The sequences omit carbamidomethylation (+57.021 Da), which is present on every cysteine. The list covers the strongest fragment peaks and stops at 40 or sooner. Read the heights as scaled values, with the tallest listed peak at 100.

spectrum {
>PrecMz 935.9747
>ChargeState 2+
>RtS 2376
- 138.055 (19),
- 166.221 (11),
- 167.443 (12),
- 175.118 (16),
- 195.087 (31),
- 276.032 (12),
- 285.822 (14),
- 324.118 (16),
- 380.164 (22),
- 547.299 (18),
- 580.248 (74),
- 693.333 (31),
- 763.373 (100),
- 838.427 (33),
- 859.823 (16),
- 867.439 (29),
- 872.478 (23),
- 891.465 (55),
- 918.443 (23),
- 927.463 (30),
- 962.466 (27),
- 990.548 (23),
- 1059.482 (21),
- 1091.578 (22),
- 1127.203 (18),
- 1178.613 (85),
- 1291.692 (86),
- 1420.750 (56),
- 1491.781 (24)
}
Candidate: HGANAEISTVKPEQYAR [very strong, 99%]
Chemical formula: C80H127N25O27; Monoisotopic mass: 1869.9333 Da; Explained intensity: 75%; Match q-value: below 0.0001; From protein: 1-phosphatidylinositol-5-phosphate 4-kinase (MEDL_59302, A0A8S3UTM7); Precursor neutral mass: 1869.935 Da; Residues whose order the peaks leave open: A3-N4, P12-A16
Peak annotations: 175.118 y1, 195.087 b2, 380.164 b4, 580.248 b6, 693.333 b7, 763.373 y6, 867.439 y16^2, 891.465 y7, 927.463 precursor-NH3^2, 962.466 b10-H2O, 990.548 y8, 1091.578 y9, 1178.613 y10, 1291.692 y11, 1420.750 y12, 1491.781 y13

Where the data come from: The biological material was derived from Mytilus edulis. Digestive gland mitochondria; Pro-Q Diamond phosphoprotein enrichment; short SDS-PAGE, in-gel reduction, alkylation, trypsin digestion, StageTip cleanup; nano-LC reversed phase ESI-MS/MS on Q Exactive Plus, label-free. Recorded for this sample: material: digestive gland mitochondria; extract: phosphoprotein enrichment; treatment: normoxic control. Enzymatic digestion was performed using trypsin.